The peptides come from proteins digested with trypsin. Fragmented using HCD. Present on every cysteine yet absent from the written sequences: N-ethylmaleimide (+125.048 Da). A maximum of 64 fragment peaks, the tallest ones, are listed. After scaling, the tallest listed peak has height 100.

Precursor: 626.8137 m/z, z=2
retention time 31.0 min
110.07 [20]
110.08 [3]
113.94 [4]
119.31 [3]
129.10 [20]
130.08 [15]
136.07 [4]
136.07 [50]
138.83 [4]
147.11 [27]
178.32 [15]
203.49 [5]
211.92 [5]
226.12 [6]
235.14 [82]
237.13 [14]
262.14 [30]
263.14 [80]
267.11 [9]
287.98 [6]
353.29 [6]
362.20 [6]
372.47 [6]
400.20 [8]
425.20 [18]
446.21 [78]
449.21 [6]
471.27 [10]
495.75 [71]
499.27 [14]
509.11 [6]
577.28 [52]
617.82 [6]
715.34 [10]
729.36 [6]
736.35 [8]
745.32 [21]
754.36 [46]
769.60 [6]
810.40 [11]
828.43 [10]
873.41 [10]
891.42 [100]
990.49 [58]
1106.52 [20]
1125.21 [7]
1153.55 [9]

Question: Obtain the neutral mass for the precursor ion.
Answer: 1251.613 Da, where the mass equals 2 times (m/z − 1.00728).

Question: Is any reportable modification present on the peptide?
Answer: No modifications to list.

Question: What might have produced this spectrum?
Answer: VYVHESIYDK - 99%

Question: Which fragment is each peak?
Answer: 147.11 [y1], 262.14 [y2], 425.20 [y3], 754.36 [y6], 891.42 [y7], 446.21 [y7²⁺], 990.49 [y8], 495.75 [y8²⁺], 1153.55 [y9], 577.28 [y9²⁺], 263.14 [b2], 362.20 [b3], 499.27 [b4], 715.34 [b6], 828.43 [b7], 1106.52 [b9], 129.10 [y1-H2O], 130.08 [y1-NH3], 736.35 [y6-H2O], 873.41 [y7-H2O], 235.14 [a2], 471.27 [a4], 237.13 [int(VH)], 267.11 [int(HE)], 400.20 [int(YVH)], 110.07 [imm. H], 136.07 [imm. Y]

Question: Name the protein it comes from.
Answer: Succinate semialdehyde dehydrogenase (AAT19DRAFT_16836, A0A2T0A4G9, Rhodotorula toruloides), residues 282 to 291; number of other genes with the same peptide: 2.

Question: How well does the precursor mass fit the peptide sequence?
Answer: That is an error of -0.6 ppm, since the calculated m/z is 626.8141.

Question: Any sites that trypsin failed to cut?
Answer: Missed sites: 0.

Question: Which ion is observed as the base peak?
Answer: For m/z 891.42, the assignment is y7: the last 7 residues (HESIYDK), charge 1+.